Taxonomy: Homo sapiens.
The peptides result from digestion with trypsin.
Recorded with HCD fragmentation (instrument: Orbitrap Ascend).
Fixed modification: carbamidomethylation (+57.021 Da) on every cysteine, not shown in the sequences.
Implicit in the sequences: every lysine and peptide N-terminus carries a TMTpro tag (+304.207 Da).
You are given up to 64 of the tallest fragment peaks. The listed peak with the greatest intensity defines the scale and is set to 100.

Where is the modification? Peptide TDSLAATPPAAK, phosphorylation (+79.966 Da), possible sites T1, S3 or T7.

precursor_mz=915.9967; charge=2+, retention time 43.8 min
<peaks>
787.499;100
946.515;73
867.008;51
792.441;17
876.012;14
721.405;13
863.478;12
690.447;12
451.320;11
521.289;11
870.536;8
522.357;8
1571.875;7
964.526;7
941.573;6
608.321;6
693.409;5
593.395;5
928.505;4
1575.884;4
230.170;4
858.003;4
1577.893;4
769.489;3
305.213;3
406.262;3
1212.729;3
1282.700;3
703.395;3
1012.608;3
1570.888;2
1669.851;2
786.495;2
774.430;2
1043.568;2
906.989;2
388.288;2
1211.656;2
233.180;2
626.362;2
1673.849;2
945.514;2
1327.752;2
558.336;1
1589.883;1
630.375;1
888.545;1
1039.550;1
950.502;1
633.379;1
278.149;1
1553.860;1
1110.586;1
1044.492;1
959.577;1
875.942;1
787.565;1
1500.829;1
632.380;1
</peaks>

There is a fit between b4 at 721.405, b5 at 792.441 and b6 at 863.478 and T7, and none between b4 at 721.405, b5 at 792.441 and b6 at 863.478 and S3. The ion evidence from b4 at 721.405, b5 at 792.441 and b6 at 863.478 matches a modified T7 and not a modification on T1. The residue carrying it is T7: TDSLAAT(+79.97)PPAAK.

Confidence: 99%
Interpreted peaks: 451.320 y1 | 522.357 y2 | 593.395 y3 | 690.447 y4 | 787.499 y5 | 1039.550 y7 | 1110.586 y8 | 406.262 b1 | 521.289 b2 | 608.321 b3 | 721.405 b4 | 792.441 b5 | 863.478 b6 | 1044.492 b7 | 870.536 y6-H3PO4 | 950.502 y6-H2O | 941.573 y7-H3PO4 | 1012.608 y8-H3PO4 | 1212.729 y10-H3PO4 | 1327.752 y11-H3PO4 | 703.395 b4-H2O | 774.430 b5-H2O | 946.515 b7-H3PO4 | 1043.568 b8-H3PO4 | 1211.656 b10-H3PO4 | 1282.700 b11-H3PO4 | 693.409 a4 | 867.008 precursor-H3PO4++ | 906.989 precursor-H2O++ | 305.213 intact tag